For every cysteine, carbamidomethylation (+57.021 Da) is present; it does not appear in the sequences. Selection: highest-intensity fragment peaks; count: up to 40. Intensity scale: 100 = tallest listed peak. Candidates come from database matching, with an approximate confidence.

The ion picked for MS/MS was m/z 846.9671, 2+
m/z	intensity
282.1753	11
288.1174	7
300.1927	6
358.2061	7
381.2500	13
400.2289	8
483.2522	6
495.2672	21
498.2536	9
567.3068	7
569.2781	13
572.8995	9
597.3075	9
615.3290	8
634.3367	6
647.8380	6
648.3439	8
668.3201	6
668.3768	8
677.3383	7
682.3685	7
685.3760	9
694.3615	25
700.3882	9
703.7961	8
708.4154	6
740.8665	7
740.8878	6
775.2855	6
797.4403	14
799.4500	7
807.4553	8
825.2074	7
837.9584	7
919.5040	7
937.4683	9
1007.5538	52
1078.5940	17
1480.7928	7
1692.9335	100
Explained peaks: 1007.5538 -> y9, 694.3615 -> y6, 495.2672 -> y4, 1078.5940 -> y10, 797.4403 -> y15++, 381.2500 -> b4-H2O, 648.3439 -> y12++ 13C, 668.3768 -> b13++, 807.4553 -> y7, 615.3290 -> b6, 288.1174 -> DTA internal, 837.9584 -> parent-H2O++, 677.3383 -> y6-NH3, 358.2061 -> y3, 799.4500 -> b8, 1480.7928 -> y14, 300.1927 -> b3, 740.8878 -> y14++, 647.8380 -> y12++
Leading candidate: VLSVDTALSIQAHPNK
How sure: 0.99
Theoretical neutral mass: 1691.9206 Da
Error: -0.6 ppm
Cleavages seen: 11 of 15

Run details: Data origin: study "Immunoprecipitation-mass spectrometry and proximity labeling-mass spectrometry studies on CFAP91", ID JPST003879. The sample comes from Mus musculus. The study asks which proteins interact with or lie close to the radial spoke 3 protein CFAP91 in mouse testis and sperm. Testis lysates from wild-type mice and from Cfap91 knockout mice rescued with a CFAP91-BioID2-3xFLAG transgene were immunoprecipitated with anti-FLAG. Sperm from the same genotypes were biotin-labelled and streptavidin pull-downs were analysed by LC-MS/MS. Conditions of this sample: method: nanoLC-MS/MS, timsTOF Pro. The enzyme used for digestion was trypsin.